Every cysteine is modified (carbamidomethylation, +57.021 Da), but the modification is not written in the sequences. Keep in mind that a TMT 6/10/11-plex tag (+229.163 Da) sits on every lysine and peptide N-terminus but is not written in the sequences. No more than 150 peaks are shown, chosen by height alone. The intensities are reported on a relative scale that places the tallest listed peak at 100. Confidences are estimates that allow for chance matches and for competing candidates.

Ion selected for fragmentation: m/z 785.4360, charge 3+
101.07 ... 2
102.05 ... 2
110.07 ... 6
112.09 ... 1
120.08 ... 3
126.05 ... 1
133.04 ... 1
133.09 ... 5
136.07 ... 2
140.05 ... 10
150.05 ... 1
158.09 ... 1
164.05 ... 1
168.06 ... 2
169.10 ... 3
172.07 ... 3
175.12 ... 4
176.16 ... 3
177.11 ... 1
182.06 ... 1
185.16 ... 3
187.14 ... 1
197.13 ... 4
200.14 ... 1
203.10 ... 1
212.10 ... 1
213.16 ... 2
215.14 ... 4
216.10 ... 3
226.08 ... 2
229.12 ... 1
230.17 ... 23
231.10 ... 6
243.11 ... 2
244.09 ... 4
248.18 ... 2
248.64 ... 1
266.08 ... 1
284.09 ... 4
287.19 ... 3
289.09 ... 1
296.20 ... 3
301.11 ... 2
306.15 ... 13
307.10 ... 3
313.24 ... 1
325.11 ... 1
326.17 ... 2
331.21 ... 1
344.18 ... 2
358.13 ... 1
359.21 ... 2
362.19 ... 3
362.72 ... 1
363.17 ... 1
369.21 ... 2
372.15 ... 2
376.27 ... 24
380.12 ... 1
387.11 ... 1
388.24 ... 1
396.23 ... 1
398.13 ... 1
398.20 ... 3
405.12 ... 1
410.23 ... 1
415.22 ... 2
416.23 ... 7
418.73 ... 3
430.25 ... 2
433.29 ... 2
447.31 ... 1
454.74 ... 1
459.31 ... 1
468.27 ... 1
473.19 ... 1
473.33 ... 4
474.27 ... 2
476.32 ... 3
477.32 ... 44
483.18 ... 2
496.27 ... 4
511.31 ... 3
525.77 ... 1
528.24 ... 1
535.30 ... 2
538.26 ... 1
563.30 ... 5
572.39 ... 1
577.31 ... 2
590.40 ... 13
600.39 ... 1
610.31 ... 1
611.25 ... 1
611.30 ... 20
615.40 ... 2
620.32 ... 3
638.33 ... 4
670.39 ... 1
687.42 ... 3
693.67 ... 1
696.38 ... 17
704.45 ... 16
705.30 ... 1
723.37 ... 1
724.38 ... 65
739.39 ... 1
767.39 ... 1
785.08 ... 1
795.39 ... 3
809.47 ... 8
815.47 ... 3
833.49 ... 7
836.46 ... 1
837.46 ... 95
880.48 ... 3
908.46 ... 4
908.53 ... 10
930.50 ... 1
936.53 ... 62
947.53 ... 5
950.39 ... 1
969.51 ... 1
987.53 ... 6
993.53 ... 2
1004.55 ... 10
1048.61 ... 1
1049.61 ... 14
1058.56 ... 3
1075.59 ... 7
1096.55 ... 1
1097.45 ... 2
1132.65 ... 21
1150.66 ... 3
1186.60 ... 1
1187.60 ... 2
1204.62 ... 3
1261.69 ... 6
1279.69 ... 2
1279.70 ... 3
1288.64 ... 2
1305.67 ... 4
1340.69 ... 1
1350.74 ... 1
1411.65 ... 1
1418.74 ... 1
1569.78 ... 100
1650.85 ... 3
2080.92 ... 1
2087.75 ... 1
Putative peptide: EHDILVITEAGNENITK
Probability correct: 0.99
Formula: C97[13C]8H174N24[15N]2O34 | Bonds covered: 16 of 16 | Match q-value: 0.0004 | Source protein: Creatinase (NEMVEDRAFT_v1g166808, A7S5W0) | Position in protein: 352-368 | Observed mass: 2353.286 Da | Order not shown by the fragments: none
Assignments:
immonium E: 102.05
immonium H: 110.07
int(GN): 172.07
int(LV-CO): 185.16
int(IT-CO): 187.14
int(IT-H2O): 197.13
int(TE-CO): 203.10
int(LV): 213.16
int(IT): 215.14
int(NE-CO): 216.10
int(NE-H2O): 226.08
int(DI): 229.12
whole tag: 230.17
int(TE): 231.10
int(AGN): 243.11
int(NE): 244.09
b2^2: 248.64
y3-NH3^2: 287.19
int(GNE): 301.11
b3^2: 306.15
int(ITE-H2O): 326.17
a1: 331.21
int(ITE): 344.18
int(NEN): 358.13
b1: 359.21
int(EAGN): 372.15
y1: 376.27
b5-H2O^2: 410.23
int(ITEA): 415.22
y2-H2O: 459.31
y6^2: 474.27
y2: 477.32
b2: 496.27
y3-H2O: 572.39
y3: 590.40
b3: 611.30
y4-NH3: 687.42
a4: 696.38
y4: 704.45
b4: 724.38
a5: 809.47
y5-H2O: 815.47
y5: 833.49
b5: 837.46
a6: 908.53
y6-NH3: 930.50
b6: 936.53
y6: 947.53
y7-NH3: 987.53
y7: 1004.55
b7: 1049.61
y8-NH3: 1058.56
y8: 1075.59
b8-H2O: 1132.65
b8: 1150.66
y9-NH3: 1187.60
b9-H2O: 1261.69
b9: 1279.70
y10-NH3: 1288.64
y10: 1305.67
b10: 1350.74
b13: 1650.85

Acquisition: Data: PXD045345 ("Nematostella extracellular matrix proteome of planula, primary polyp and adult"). The sample was obtained from Nematostella vectensis. Sample details: material: decellularized mesoglea (extracellular matrix). Protease used: trypsin. The peptides were measured on Q Exactive.